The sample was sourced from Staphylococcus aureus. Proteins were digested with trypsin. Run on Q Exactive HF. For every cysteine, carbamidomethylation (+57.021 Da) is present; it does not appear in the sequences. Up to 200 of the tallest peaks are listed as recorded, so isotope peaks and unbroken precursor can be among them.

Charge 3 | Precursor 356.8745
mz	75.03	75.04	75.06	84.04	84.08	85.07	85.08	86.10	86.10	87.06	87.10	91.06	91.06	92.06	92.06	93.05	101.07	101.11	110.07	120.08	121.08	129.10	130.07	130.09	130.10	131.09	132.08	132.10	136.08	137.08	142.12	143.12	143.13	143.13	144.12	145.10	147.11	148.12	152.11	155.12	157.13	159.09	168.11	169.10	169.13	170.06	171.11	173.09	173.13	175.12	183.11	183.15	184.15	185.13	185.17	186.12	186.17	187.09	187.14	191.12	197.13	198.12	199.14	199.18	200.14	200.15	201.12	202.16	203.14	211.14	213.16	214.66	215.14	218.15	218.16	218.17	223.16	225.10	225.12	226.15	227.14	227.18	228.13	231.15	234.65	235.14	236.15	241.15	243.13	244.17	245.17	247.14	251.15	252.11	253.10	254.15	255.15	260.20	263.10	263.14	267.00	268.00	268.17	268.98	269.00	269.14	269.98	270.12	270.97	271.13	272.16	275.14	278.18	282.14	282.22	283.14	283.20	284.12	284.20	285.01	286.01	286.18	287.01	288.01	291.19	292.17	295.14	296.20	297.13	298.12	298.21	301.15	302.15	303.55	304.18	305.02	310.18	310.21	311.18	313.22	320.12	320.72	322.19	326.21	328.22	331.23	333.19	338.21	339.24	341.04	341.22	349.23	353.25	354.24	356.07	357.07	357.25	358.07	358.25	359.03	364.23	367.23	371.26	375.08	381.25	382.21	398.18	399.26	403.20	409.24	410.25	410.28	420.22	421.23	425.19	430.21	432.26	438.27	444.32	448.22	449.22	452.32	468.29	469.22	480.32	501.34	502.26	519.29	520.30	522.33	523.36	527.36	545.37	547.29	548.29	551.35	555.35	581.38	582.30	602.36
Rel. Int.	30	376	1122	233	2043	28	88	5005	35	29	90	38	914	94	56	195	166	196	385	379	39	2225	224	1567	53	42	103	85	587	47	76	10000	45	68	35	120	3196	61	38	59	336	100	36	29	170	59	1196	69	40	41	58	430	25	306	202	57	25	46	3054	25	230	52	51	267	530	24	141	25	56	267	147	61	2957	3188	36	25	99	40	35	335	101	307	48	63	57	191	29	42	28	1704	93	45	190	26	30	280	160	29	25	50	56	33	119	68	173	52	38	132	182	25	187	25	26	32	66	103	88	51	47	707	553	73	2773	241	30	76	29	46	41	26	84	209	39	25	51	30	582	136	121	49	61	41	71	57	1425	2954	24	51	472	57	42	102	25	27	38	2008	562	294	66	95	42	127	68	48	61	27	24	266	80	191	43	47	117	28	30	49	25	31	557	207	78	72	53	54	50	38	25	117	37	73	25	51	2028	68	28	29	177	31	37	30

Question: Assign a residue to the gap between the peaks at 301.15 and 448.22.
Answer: Subtraction gives 147.07, which matches the residue mass of phenylalanine (F) (147.07).

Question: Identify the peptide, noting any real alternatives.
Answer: KGDFVIVYK
Assignment confidence: high, 99%
Could also be: none

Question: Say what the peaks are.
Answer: 86.10 = Imm-L/I, 147.11 = y1, 129.10 = y1-H2O, 84.08 = Imm-K-NH3, 130.09 = y1-NH3, 136.08 = Imm-Y, 310.18 = y2, 120.08 = Imm-F, 301.15 = b3, 448.22 = b4, 101.11 = a1, 409.24 = y3, 311.18 = y2 isotope, 420.22 = a4, 519.29 = a5, 283.14 = b3-H2O, 87.10 = Imm-L/I isotope, 85.08 = Imm-K-NH3 isotope, 449.22 = b4 isotope, 292.17 = y2-H2O, 522.33 = y4, 547.29 = b5, 148.12 = y1 isotope, 320.12 = internal GDF, 186.12 = b2, 130.10 = y1-H2O isotope, 284.12 = b3-NH3, 430.21 = b4-H2O, 137.08 = Imm-Y isotope, 410.25 = y3 isotope, 131.09 = y1-NH3 isotope, 121.08 = Imm-F isotope, 302.15 = b3 isotope, 520.30 = a5 isotope, 168.11 = b2-H2O, 169.10 = b2-NH3, 548.29 = b5 isotope, 421.23 = a4 isotope

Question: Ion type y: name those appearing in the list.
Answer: y1, y2, y3 and y4.